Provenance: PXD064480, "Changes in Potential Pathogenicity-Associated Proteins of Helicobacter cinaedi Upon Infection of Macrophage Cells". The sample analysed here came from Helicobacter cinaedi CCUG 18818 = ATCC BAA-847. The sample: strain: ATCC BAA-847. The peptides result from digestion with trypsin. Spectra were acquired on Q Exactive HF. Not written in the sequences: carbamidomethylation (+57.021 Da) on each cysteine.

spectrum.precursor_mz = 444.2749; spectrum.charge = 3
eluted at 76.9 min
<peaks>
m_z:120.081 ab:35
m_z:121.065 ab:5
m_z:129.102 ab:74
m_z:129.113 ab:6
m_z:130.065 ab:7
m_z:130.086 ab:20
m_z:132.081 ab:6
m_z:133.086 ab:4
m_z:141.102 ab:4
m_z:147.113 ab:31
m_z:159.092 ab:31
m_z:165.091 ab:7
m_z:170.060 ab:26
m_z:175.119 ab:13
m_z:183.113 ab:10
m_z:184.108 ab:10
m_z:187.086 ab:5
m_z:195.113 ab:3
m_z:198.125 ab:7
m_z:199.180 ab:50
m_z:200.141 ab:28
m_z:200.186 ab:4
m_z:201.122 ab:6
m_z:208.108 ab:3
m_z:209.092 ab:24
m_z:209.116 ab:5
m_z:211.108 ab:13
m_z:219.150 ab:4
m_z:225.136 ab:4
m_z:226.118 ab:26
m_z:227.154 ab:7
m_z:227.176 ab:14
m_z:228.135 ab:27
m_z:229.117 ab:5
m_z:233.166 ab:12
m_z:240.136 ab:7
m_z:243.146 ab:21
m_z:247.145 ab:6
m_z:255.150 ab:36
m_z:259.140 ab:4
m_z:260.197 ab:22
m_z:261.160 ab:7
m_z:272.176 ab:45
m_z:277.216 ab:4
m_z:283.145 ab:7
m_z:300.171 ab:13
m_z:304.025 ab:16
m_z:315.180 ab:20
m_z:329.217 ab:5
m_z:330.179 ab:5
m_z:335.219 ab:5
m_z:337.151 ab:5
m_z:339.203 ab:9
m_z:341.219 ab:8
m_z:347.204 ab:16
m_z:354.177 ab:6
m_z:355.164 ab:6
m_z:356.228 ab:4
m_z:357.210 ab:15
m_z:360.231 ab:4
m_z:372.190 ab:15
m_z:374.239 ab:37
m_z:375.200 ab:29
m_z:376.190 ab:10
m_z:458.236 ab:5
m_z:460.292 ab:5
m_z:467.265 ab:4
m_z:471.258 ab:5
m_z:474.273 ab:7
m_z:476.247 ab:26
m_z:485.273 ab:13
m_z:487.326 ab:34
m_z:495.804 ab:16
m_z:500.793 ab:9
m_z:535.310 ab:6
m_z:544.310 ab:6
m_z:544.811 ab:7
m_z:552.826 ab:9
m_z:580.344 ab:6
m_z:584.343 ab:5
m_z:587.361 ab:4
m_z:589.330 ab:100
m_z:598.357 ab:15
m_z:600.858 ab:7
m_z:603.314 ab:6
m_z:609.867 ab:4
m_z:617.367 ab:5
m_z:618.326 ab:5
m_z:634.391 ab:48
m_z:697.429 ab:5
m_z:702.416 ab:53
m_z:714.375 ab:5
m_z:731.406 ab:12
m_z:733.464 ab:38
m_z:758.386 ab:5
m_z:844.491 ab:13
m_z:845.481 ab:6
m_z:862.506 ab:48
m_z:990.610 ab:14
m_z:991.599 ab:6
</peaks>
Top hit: ILNKEVFINIK
P(correct): 99%
Chemical formula: C63H107N15O16 | Theoretical neutral mass: 1329.8020 Da | Precursor mass error: +0.6 ppm | Backbone bonds with an ion: 9 of 10 | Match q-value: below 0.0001 | Protein match: Small ribosomal subunit protein uS3 (rpsC, A0AAI8MLI8) | Species: Helicobacter cinaedi | Stretches of unproven order: none
Fragment ions:
ion	m/z
y1 +K	147.11
y2 +I	260.20
y3 +N	374.24
y4 +I	487.33
y5 +F	634.39
y6 +V	733.46
y7 +E	862.51
y8 +K	990.61
y8^2+	495.80
y9^2+ +N	552.83
b2 +IL	227.18
b3 +N	341.22
b5 +KE	598.36
b6 +V	697.43
b7 +F	844.49
y1-H2O	129.10
y1-NH3	130.09
y3-H2O	356.23
y3-NH3	357.21
y5-NH3	617.37
y7-NH3	845.48
y9-NH3^2+	544.31
y10-NH3^2+	600.86
b5-H2O	580.34
b10-NH3^2+	584.34
a2	199.18
internal NKE-H2O	354.18
internal VFI	360.23
internal NKE	372.19
internal FIN	375.20
internal EVF	376.19
internal NKEV	471.26
internal VFIN	474.27
internal LNKE	485.27
immonium F	120.08
a2 isotope	200.19
y9-NH3^2+ isotope	544.81
Probable second peptide in the scan: WLLEATR (2+), giving y1 175.12, b2 300.17, y3 347.20, y4 476.25, y5 589.33, y6 702.42